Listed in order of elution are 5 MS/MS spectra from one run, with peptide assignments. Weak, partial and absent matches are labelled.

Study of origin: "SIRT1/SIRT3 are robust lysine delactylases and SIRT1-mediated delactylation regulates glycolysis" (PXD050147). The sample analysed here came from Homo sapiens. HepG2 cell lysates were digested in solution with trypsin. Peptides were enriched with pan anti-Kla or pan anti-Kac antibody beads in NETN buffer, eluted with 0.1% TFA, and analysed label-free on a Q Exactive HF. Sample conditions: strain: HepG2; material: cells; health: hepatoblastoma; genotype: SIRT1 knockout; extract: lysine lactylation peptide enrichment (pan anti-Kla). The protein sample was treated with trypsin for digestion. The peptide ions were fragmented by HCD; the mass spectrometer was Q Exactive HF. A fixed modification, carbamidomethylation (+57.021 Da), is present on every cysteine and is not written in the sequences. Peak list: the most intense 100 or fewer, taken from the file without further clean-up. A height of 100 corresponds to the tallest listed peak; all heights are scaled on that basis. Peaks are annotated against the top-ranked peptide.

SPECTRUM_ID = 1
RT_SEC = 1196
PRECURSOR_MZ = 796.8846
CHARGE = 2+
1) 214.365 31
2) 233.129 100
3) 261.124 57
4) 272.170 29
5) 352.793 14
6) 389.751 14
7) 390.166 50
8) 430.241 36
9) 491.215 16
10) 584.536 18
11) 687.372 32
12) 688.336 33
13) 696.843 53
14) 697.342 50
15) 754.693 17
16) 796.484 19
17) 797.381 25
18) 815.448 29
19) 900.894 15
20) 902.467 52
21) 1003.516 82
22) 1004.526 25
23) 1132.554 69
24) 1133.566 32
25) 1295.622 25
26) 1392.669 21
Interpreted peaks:
ion	m/z
y2 +PR	272.170
y4 +GT	430.241
y6 +GK[+72.0211]	687.372
y7 +Q	815.448
y8 +S	902.467
y9 +T	1003.516
y10 +E	1132.554
y11 +Y	1295.622
y12 +P	1392.669
y12(2+)	696.843
y12-NH3(2+)	688.336
internal PY-CO	233.129
internal PY	261.124
internal EPY	390.166
internal PYET	491.215
y12(2+) iso1	697.342
y9 iso1	1004.526
y10 iso1	1133.566
Best candidate: AEPYETSQGK[+72.0211]GTPR
Match probability: 90%

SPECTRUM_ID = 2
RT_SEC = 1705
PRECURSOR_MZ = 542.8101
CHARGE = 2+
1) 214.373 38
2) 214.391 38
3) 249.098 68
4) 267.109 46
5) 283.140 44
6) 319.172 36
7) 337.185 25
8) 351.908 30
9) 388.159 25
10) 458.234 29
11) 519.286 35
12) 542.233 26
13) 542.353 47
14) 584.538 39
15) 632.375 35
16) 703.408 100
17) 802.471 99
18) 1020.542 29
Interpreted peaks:
ion	m/z
y3 +GSR	319.172
y4 +K[+72.0211]	519.286
y5 +L	632.375
y6 +A	703.408
y7 +V	802.471
b3 +GPQ	283.140
Best candidate: GPQVALK[+72.0211]GSR
Match probability: 75%

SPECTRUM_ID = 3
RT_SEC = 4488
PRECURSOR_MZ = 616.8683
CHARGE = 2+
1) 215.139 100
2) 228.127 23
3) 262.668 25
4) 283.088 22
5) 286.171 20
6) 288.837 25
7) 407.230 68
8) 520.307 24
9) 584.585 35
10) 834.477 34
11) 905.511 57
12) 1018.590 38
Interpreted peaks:
ion	m/z
y3 +PYK	407.230
y4 +L	520.307
y6 +K[+72.0211]N	834.477
y7 +A	905.511
y8 +L	1018.590
b2 +TL	215.139
Best candidate: TLLAK[+72.0211]NLPYK
Match probability: 75%

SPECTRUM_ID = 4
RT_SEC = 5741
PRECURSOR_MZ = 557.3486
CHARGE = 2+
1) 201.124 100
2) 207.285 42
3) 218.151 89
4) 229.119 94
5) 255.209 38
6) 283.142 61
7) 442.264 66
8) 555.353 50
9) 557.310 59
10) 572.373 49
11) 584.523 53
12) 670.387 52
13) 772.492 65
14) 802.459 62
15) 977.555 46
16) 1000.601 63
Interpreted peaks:
ion	m/z
y2 +AK	218.151
y5 +QLI	572.373
y6 +K[+72.0211]	772.492
y8 +DI	1000.601
b2 +ID	229.119
b5 +IK[+72.0211]Q	670.387
y5-NH3	555.353
a2	201.124
internal IK[+72.0211]Q	442.264
Best candidate: IDIK[+72.0211]QLIAK
Match probability: 75%

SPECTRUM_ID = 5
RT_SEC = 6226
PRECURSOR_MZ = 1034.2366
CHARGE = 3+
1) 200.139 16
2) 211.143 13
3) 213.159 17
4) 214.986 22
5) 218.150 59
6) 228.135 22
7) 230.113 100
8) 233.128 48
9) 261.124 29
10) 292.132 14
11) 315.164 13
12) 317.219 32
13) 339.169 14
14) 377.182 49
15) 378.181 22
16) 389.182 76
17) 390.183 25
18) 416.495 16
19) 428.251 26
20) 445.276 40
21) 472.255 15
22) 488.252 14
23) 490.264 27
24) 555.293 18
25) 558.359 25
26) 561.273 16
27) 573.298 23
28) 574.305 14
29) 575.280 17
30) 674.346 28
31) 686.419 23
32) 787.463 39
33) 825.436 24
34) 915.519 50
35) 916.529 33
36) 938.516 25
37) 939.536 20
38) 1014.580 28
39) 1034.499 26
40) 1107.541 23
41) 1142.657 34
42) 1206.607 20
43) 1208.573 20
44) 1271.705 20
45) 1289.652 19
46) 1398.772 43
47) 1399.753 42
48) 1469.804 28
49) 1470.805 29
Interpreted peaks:
ion	m/z
y2 +AK	218.150
y3 +V	317.219
y4 +Q	445.276
y5 +I	558.359
y6 +Q	686.419
y7 +T	787.463
y8 +Q	915.519
y9 +V	1014.580
y10 +Q	1142.657
y13 +GAQ	1398.772
y14 +A	1469.804
b2 +TQ	230.113
b3 +F	377.182
b4 +L	490.264
y2-H2O	200.139
y4-NH3	428.251
b4-H2O	472.255
b5-H2O	573.298
b6-H2O	674.346
internal PI	211.143
internal QV	228.135
b5-H2O iso1	574.305
y8 iso1	916.529
y14 iso1	1470.805
Best candidate: TQFLTTPISQAQK[+72.0211]LAGAQQVQTQIQVAK selected as M+2
Match probability: 85%